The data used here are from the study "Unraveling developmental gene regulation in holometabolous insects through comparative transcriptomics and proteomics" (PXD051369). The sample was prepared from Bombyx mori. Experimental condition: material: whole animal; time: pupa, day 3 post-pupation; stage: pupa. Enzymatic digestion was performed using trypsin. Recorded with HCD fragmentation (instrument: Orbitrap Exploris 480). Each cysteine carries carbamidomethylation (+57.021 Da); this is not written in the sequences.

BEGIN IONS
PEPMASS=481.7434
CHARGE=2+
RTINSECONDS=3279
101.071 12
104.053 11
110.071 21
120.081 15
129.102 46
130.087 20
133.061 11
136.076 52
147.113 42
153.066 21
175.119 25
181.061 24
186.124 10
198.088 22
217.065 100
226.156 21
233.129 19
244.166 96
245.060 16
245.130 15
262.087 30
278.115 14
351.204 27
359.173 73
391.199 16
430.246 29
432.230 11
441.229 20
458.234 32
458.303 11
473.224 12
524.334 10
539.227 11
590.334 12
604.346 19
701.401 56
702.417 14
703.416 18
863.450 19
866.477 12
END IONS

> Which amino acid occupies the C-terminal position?
Lysine, K.

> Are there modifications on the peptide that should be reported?
Yes, it bears oxidation on M1.

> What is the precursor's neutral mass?
In daltons, 961.472, from (m/z − 1.00728) × 2.

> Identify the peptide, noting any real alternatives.
- M[Oxidation]NPFNVPK - firm

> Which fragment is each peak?
104.05 imm M
120.08 imm F
129.10 y1-H2O
130.09 y1-NH3
147.11 y1
198.09 b2-CH4SO
226.16 y2-H2O
244.17 y2
245.06 b2-NH3
262.09 b2
351.20 y6 2+
359.17 internal-NPF
604.35 y5
701.40 y6

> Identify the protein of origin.
Calcium-transporting ATPase (100302733, C7AQP4), residues 452 to 459.

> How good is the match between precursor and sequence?
The theoretical value, m/z 481.7418, yields a relative error of +3.2 ppm.

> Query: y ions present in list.
y1, y2, y5 and y6.